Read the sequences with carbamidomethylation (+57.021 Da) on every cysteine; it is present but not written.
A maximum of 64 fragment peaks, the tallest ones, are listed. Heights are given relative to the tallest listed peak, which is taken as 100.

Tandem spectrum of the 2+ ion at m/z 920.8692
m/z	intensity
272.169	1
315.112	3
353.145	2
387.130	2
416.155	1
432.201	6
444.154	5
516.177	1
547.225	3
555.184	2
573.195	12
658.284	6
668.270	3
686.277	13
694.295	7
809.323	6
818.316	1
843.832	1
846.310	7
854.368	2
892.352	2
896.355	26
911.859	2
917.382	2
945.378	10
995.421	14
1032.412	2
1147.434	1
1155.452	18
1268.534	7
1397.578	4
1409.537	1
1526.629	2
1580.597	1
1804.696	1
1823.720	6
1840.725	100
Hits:
* GPCEELCVSDFDCPR, probability 0.99
Calculated monoisotopic mass: 1839.7226 Da
Error: +0.7 ppm
Explained intensity: 96%
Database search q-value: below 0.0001
Neutral mass: 1839.724 Da
Order not shown by the fragments: P14-R15
Explained peaks: 272.169 = y2+ | 432.201 = y3+ | 547.225 = y4+ | 694.295 = y5+ | 809.323 = y6+ | 896.355 = y7+ | 995.421 = y8+ | 1155.452 = y9+ | 1268.534 = y10+ | 1397.578 = y11+ | 1526.629 = y12+ | 843.832 = y13++ | 892.352 = y14++ | 315.112 = b3+ | 444.154 = b4+ | 573.195 = b5+ | 686.277 = b6+ | 846.310 = b7+ | 945.378 = b8+ | 1032.412 = b9+ | 1147.434 = b10+ | 1409.537 = b12+ | 555.184 = b5-H2O+ | 668.270 = b6-H2O+ | 416.155 = a4+ | 658.284 = a6+ | 818.316 = a7+ | 917.382 = a8+ | 911.859 = prec-H2O++ | 1840.725 = prec+ | 387.130 = int PCE | 516.177 = int PCEE

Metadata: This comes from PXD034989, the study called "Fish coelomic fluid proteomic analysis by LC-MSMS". Digestion was done with trypsin. Instrument used: timsTOF Pro.